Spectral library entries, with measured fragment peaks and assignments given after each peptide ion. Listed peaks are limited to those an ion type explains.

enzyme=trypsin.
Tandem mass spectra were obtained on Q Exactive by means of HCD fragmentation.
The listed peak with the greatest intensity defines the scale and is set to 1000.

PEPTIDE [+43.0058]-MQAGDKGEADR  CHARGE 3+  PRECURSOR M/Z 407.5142
101.072,52 = imm Q
102.056,111 = imm E
112.087,49 = imm R-NH3
129.066,53 = internal-AG
147.059,240 = a1
158.092,75 = y1-NH3
159.076,41 = internal-GE-CO
175.119,493 = y1
187.072,68 = internal-GE
244.094,16 = internal-AGD
244.129,57 = internal-DK
265.124,19 = y5-H2O++
286.085,51 = b2-NH3
290.146,55 = y2
303.112,337 = b2
328.645,20 = b6-H2O++
329.661,54 = y6-NH3++
338.174,186 = y6++
357.650,18 = b7-NH3++
361.182,234 = y3
374.149,62 = b3
395.688,87 = y7++
401.842,248 = parent-NH3+++
415.196,19 = y8-H2O++
424.199,332 = y8++
450.713,92 = y9-H2O++
459.717,1000 = y9++
490.224,117 = y4
514.742,203 = y10-H2O++
515.235,499 = y10-NH3++
523.746,139 = y10++
529.169,29 = b5-NH3
546.197,71 = b5
547.248,715 = y5
675.345,60 = y6
847.391,18 = y8
How sure: fairly confident